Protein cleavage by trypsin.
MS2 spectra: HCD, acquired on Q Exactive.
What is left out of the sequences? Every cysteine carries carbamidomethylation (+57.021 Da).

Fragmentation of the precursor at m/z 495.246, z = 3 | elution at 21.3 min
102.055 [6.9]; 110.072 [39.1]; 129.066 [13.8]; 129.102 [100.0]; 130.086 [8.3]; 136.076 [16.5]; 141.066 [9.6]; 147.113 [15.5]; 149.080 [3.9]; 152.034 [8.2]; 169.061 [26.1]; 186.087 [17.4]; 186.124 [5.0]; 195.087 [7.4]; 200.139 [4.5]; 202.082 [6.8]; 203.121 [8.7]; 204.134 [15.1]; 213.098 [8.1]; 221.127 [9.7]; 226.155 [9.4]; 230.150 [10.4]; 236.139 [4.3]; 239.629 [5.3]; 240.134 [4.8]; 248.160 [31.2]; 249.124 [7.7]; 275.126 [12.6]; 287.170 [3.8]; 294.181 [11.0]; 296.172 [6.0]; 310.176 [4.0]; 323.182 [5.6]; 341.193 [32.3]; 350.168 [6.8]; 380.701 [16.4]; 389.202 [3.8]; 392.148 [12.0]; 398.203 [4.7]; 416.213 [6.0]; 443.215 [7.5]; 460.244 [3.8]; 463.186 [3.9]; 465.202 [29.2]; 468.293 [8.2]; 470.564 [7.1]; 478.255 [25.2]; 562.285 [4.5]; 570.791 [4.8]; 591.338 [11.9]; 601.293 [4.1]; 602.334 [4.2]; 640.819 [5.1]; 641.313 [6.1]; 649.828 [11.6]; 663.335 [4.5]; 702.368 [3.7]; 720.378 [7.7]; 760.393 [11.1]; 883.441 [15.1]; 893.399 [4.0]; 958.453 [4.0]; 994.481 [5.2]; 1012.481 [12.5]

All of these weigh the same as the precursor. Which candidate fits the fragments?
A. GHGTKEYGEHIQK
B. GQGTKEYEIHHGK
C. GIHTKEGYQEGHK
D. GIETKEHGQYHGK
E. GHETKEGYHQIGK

Candidate B. Count the b and y ions that match: 2 for A, 15 for B, 2 for C, 4 for D and 3 for E.

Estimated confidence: almost certain, 99%
Annotated peaks:
  147.113 y1
  204.134 y2
  341.193 y3
  478.255 y4
  239.629 y4²⁺
  591.338 y5
  296.172 y5²⁺
  720.378 y6
  883.441 y7
  1012.481 y8
  570.791 y9²⁺
  649.828 y11²⁺
  186.087 b2
  601.293 b6
  893.399 b8
  129.102 y1-H2O
  130.086 y1-NH3
  186.124 y2-H2O
  323.182 y3-H2O
  460.244 y4-H2O
  702.368 y6-H2O
  994.481 y8-H2O
  562.285 y9-NH3²⁺
  640.819 y11-H2O²⁺
  641.313 y11-NH3²⁺
  169.061 b2-NH3
  195.087 internal HG
  230.150 internal TK
  275.126 internal HH
  287.170 internal GTK
  416.213 internal GTKE
  102.055 immonium E
  110.072 immonium H
  136.076 immonium Y